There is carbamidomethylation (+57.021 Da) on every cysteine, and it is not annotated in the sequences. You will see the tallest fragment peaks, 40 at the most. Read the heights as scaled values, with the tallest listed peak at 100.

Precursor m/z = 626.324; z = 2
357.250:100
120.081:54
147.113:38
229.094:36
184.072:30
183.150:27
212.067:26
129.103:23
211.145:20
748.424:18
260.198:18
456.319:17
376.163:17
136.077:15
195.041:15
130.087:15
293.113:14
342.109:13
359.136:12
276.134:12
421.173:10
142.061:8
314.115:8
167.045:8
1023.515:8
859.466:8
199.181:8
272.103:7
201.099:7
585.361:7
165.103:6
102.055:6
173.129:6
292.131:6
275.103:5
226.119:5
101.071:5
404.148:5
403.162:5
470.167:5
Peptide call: NNFQYEVPLK
Conf.: confident, 99%
Molecular formula: C58H86N14O17 | Calculated mass: 1250.6295 Da | Bonds covered: 8 of 9 | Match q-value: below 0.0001 | Precursor neutral mass: 1250.633 Da
Matched peaks: 101.071 [Q immonium] | 102.055 [E immonium] | 120.081 [F immonium] | 129.103 [y1-H2O] | 130.087 [y1-NH3] | 136.077 [Y immonium] | 147.113 [y1] | 183.150 [internal-PL-CO] | 201.099 [a2] | 211.145 [internal-PL] | 212.067 [b2-NH3] | 229.094 [b2] | 260.198 [y2] | 275.103 [internal-YE-H2O] | 276.134 [internal-FQ] | 292.131 [internal-QY] | 293.113 [internal-YE] | 357.250 [y3] | 359.136 [b3-NH3] | 376.163 [b3] | 403.162 [internal-QYE-H2O] | 421.173 [internal-QYE] | 456.319 [y4] | 585.361 [y5] | 748.424 [y6] | 859.466 [y7-NH3]

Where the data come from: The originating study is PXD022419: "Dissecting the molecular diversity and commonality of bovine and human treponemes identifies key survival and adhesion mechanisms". Conditions of this sample: material: cell pellet. The proteins were cleaved with trypsin. Measurements were performed with Q Exactive as the instrument.